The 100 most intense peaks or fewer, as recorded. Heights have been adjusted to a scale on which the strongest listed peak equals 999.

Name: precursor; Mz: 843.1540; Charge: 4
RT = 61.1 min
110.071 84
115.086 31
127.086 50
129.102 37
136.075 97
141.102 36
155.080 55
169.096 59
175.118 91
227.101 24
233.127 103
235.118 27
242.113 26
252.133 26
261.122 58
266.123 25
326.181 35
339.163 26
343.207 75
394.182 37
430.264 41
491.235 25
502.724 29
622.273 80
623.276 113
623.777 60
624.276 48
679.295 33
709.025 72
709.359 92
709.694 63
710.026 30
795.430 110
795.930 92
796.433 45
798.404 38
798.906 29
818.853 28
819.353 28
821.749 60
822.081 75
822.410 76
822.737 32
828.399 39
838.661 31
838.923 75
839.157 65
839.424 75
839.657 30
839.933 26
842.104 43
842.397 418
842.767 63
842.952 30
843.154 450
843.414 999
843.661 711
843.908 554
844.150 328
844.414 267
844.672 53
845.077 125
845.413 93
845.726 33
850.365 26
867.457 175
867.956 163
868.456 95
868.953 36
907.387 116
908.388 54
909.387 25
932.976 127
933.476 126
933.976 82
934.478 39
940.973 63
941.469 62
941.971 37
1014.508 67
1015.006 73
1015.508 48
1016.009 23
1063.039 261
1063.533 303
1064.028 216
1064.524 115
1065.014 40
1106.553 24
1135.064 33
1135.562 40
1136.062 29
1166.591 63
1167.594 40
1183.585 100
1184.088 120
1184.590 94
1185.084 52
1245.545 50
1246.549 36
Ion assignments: 110.07 is immonium H; 127.09 is internal-GP-CO; 136.08 is immonium Y; 141.10 is internal-AP-CO; 155.08 is internal-GP; 169.10 is internal-AP; 175.12 is y_1; 227.10 is internal-EP; 233.13 is internal-PY-CO; 235.12 is internal-PH; 242.11 is internal-PGS; 252.13 is internal-GPP; 261.12 is internal-PY; 266.12 is internal-HQ; 326.18 is y_3-NH3; 339.16 is internal-PPGS; 343.21 is y_3; 394.18 is internal-HQGA; 491.24 is internal-PHQGA; 502.72 is b_10^2+; 622.27 is b_6; 623.28 is b_13^2+; 623.78 is b_13^2+ 13C; 624.28 is b_13^2+ 13C2; 709.03 is y_21^3+; 709.36 is y_21^3+ 13C; 709.69 is y_21^3+ 13C2; 710.03 is y_21^3+ 13C3; 795.43 is y_16^2+; 795.93 is y_16^2+ 13C; 796.43 is y_16^2+ 13C2; 818.85 is b_16^2+; 819.35 is b_16^2+ 13C; 821.75 is y_25^3+; 822.08 is y_25^3+ 13C; 822.41 is y_25^3+ 13C2; 822.74 is y_25^3+ 13C3; 828.40 is y_8; 843.15 is precursor^4+; 850.37 is b_8; 867.46 is y_18^2+; 867.96 is y_18^2+ 13C; 868.46 is y_18^2+ 13C2; 868.95 is y_18^2+ 13C3; 907.39 is b_9; 908.39 is b_9 13C; 909.39 is b_9 13C2; 932.98 is y_19^2+; 933.48 is y_19^2+ 13C; 933.98 is y_19^2+ 13C2; 934.48 is y_19^2+ 13C3; 1014.51 is y_20^2+; 1015.01 is y_20^2+ 13C; 1015.51 is y_20^2+ 13C2; 1016.01 is y_20^2+ 13C3; 1063.04 is y_21^2+; 1063.53 is y_21^2+ 13C; 1064.03 is y_21^2+ 13C2; 1064.52 is y_21^2+ 13C3; 1106.55 is y_22^2+; 1135.06 is y_23^2+; 1135.56 is y_23^2+ 13C; 1136.06 is y_23^2+ 13C2; 1166.59 is y_12; 1167.59 is y_12 13C; 1183.59 is y_24^2+; 1184.09 is y_24^2+ 13C; 1184.59 is y_24^2+ 13C2; 1185.08 is y_24^2+ 13C3; 1245.55 is b_13; 1246.55 is b_13 13C
Potential peptides:
#1 MPHQGAPMGPPGSPYMGSPAVRPGLAPAGMEPAR, high, 99%
Modified residues: none
Calculated mass: 3368.6039 Da
Precursor error: -5.0 ppm
Matched intensity: 55%
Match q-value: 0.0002
From protein: SWI/SNF-related matrix-associated actin-dependent regulator of chromatin subfamily D member 3 (SMARCD3, Q6STE5)
Position in protein: 36-69
Species: Homo sapiens

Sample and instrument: Sample: Homo sapiens. Recorded for this sample: strain: Expi293F; material: purified recombinant PBAF complex bound to acetylated nucleosome; treatment: DSS cross-linking with ADP-BeF3. For digestion, trypsin was used. The spectra come from Q Exactive, and fragmentation was by HCD.